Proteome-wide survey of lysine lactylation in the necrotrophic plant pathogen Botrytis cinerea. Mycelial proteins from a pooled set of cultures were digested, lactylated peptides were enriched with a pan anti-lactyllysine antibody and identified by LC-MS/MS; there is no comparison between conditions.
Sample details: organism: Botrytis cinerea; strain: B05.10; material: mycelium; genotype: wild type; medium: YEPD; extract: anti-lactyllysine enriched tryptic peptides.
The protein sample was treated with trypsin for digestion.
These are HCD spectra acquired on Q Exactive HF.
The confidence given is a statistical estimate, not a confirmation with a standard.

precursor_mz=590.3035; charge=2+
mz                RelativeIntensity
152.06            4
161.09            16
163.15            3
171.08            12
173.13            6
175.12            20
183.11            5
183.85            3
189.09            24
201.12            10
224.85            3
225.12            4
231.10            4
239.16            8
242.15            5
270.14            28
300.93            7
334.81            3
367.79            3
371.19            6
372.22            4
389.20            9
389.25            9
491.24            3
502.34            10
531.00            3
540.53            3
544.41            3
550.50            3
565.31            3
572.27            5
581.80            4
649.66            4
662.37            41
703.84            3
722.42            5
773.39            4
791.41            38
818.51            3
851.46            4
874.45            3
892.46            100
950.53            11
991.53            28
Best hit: STVTEC(+57.02)LK(+86.04)R [strong]
Chemical formula: C48H86N14O18S
Calculated monoisotopic mass: 1178.5965 Da
Matched intensity: 79%
Bonds covered: 7 of 8
Observed mass: 1178.592 Da
Residues the ladder does not order: S1-T2
Peak labels:
| m/z | ion |
|---|---|
| 892.46 | y6 |
| 662.37 | y4 |
| 791.41 | y5 |
| 270.14 | b3-18 |
| 991.53 | y7 |
| 189.09 | b2 |
| 175.12 | y1 |
| 161.09 | a2 |
| 171.08 | b2-18 |
| 201.12 | int. TV |
| 502.34 | y3 |
| 389.25 | y2 |
| 389.20 | b4 |
| 173.13 | int. TV-28 |
| 371.19 | b4-18 |
| 183.11 | int. TV-18 |
| 372.22 | y2-17 |
| 231.10 | int. TE |
| 773.39 | y5-18 |
| 874.45 | y6-18 |